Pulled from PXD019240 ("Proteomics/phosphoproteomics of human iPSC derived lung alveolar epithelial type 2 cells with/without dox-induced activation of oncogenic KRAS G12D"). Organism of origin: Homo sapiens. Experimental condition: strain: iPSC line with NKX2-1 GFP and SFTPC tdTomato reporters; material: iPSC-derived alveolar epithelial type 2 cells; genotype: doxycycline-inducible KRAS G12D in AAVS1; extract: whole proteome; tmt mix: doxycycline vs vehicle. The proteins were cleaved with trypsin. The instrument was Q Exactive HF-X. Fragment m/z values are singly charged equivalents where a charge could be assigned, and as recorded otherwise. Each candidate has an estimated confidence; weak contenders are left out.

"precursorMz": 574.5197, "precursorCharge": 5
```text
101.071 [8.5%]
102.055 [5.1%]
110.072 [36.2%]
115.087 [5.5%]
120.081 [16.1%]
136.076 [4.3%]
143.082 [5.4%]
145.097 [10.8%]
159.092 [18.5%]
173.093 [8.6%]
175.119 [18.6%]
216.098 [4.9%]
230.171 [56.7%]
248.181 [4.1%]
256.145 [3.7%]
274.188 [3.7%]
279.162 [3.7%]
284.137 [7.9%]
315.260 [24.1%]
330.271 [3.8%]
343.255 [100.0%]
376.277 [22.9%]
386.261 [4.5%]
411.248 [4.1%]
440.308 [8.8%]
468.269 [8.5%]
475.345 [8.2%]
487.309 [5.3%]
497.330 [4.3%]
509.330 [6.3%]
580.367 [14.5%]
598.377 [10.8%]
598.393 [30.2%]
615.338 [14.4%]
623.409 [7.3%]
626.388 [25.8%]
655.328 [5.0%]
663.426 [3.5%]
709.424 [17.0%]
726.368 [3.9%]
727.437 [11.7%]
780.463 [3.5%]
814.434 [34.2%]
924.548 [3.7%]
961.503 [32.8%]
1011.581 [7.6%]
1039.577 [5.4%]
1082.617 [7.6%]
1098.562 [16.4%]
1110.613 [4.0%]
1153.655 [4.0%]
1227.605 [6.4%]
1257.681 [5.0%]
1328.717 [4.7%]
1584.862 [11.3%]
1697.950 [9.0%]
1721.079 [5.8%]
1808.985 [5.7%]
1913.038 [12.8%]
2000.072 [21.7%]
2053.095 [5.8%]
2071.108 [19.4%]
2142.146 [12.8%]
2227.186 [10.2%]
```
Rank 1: (tmt)-IPWTAASSQLK(tmt)EHFAQFGHVR
Reliability: very strong
Formula: C127[13C]8H204N34[15N]2O33; Calculated mass: 2867.5601 Da; Share of listed intensity explained: 79%; Bond coverage: 18 of 20; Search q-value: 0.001; Measured neutral mass: 2867.562 Da
Interpreted peaks: 101.071 imm. Q, 102.055 imm. E, 110.072 imm. H, 115.087 internal-AA-CO, 120.081 imm. F, 143.082 internal-AA, 145.097 internal-TA-CO, 159.092 imm. W, 173.093 internal-TA, 175.119 y1+, 216.098 internal-SQ, 230.171 tag ion, 274.188 y2+, 315.260 a1+, 343.255 b1+, 411.248 y3+, 440.308 b2+, 468.269 y4+, 487.309 internal-K(tmt)E, 598.393 a3+, 615.338 y5+, 626.388 b3+, 709.424 b4-H2O+, 726.368 y6-NH3+, 727.437 b4+, 780.463 b5-H2O+, 814.434 y7+, 961.503 y8+, 1098.562 y9+, 1227.605 y10+, 1584.862 y11+, 1697.950 y12+, 1808.985 y13-NH3+, 1913.038 y14+, 2000.072 y15+, 2053.095 y16-H2O+, 2071.108 y16+, 2142.146 y17+